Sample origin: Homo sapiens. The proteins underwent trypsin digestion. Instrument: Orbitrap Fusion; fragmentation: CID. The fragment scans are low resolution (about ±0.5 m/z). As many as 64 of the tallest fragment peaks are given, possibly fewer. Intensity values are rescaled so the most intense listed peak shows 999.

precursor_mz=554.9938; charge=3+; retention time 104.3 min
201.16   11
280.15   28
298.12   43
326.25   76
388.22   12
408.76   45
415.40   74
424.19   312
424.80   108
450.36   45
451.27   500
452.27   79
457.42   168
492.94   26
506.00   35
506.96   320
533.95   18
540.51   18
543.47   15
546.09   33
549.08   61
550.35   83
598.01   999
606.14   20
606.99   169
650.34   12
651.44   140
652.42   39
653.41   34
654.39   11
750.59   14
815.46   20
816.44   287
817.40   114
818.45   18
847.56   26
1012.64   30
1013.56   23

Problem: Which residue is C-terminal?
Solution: Lysine, symbol K.

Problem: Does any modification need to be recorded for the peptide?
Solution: Yes. To be listed: a TMTpro tag on the N-terminus and a TMTpro tag on K10.

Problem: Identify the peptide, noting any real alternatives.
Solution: (+304.21)-GGAYYPVTVK(+304.21) (prob. 99%)

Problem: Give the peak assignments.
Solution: 451.27 is y1, 550.35 is y2, 651.44 is y3, 326.25 is y3 2+, 847.56 is y5, 424.19 is y5 2+, 506.00 is y6 2+, 816.44 is b5, 408.76 is b5 2+, 457.42 is b6 2+, 1012.64 is b7, 506.96 is b7 2+, 606.99 is b9 2+, 415.40 is y5-H2O 2+, 598.01 is b9-H2O 2+, 452.27 is y1 13C, 652.42 is y3 13C, 817.40 is b5 13C, 1013.56 is b7 13C

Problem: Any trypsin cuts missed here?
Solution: Missed sites: 0.

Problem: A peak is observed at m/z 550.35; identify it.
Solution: The ion y2 gives the peak at m/z 550.35; it corresponds to the last 2 residues (VK), charge 1+.

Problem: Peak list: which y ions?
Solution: y1, y2, y3, y5 and y6.